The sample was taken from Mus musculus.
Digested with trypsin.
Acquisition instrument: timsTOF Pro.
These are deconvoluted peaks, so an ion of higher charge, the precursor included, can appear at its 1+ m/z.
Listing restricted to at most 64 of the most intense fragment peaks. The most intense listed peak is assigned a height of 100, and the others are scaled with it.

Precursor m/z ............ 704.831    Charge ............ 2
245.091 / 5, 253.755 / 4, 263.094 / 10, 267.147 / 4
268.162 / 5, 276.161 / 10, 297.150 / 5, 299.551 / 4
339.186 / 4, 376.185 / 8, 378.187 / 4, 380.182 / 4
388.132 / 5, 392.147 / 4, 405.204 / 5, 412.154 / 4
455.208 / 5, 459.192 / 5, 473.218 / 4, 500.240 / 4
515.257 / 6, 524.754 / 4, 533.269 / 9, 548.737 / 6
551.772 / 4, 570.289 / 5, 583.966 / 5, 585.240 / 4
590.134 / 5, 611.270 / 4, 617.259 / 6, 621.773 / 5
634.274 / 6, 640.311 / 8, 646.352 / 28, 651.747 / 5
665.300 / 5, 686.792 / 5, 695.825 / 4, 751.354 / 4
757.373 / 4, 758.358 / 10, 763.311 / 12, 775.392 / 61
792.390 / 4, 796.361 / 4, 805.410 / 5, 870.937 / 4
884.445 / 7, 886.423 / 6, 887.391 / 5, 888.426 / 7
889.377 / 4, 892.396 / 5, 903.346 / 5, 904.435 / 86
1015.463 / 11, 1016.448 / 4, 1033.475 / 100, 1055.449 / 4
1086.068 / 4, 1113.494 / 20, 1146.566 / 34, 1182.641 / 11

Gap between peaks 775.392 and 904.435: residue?
It works out to 129.043, which fits glutamate (E) (residue mass 129.043).

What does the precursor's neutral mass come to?
1407.647 Da; that is (m/z − 1.00728) times 2.

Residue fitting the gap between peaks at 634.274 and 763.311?
Between the peaks lies a gap of 129.037, matching glutamate (E), for which the residue mass is 129.043.

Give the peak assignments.
405.204 -> y3, 533.269 -> y4, 646.352 -> y5, 775.392 -> y6, 904.435 -> y7, 1033.475 -> y8, 1146.566 -> y9, 376.185 -> b3, 634.274 -> b5, 763.311 -> b6, 515.257 -> y4-H2O, 757.373 -> y6-H2O, 758.358 -> y6-NH3, 886.423 -> y7-H2O, 1015.463 -> y8-H2O, 1016.448 -> y8-NH3, 245.091 -> b2-H2O, 695.825 -> precursor-H2O++, 388.132 -> int EEE

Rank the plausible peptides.
#1 DFLEEELQETR | 99%